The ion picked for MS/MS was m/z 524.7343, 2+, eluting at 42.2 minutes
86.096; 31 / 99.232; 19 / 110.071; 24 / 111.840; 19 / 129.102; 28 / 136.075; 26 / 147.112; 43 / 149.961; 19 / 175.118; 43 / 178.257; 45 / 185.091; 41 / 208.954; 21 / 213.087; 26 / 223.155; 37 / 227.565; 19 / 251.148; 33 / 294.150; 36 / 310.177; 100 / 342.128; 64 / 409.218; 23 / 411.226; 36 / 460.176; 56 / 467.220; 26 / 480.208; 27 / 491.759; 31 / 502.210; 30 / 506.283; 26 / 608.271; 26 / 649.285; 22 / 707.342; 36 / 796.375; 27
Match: DPEVQADM[Oxidation]K (prob. 0.99)
Modified residues: oxidation on M8; Formula: C42H69N11O18S; Monoisotopic mass: 1047.4543 Da; Error: -0.2 ppm; Backbone bonds with an ion: 7 of 8; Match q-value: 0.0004; Termini: one end was not made by the enzyme; Residues the ladder does not order: A6-D7
Fragment assignments:
* 147.112 = y1
* 294.150 = y2
* 480.208 = y4
* 608.271 = y5
* 707.342 = y6
* 467.220 = y8²⁺
* 213.087 = b2
* 342.128 = b3
* 129.102 = y1-H2O
* 185.091 = a2

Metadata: Sample conditions: organism: Saccharomyces cerevisiae. Digested with trypsin. Which fragmentation method? HCD.